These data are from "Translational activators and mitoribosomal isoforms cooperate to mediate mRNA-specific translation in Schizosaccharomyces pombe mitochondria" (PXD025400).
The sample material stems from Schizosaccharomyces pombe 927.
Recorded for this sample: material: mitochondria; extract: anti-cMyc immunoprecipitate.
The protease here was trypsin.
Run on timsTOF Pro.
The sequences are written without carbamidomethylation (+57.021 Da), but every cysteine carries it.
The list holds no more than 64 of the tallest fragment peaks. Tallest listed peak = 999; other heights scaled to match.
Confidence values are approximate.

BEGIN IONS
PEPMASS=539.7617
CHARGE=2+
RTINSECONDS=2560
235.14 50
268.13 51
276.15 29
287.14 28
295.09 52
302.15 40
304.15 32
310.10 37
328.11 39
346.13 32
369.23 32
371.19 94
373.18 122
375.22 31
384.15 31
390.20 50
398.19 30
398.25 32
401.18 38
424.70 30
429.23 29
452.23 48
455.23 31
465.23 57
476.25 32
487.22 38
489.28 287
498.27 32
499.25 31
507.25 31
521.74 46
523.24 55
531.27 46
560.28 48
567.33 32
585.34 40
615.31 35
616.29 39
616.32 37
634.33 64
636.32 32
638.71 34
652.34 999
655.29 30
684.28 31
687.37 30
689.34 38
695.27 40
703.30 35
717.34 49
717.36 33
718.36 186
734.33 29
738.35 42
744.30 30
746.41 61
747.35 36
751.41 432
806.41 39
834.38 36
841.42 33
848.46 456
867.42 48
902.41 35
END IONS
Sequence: DDPVYVNTR
Certainty: high, 99%
Mods: none
Monoisotopic mass: 1077.5091 Da
Mass error: -0.2 ppm
Explained intensity: 52%
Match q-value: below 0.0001
Protein match: Meiotically up-regulated gene 157 protein (mug157, Q10449)
Residues: 391-399
Protein's organism: Schizosaccharomyces pombe
Observed mass: 1077.509 Da
Order not fixed by the main ion series: V6-R9
Fragment annotation:
ion	m/z
y4	489.28
y5	652.34
y6	751.41
y7	848.46
b3	328.11
y3-17	373.18
y5-18	634.33
b3-18	310.10
internal VYVN	476.25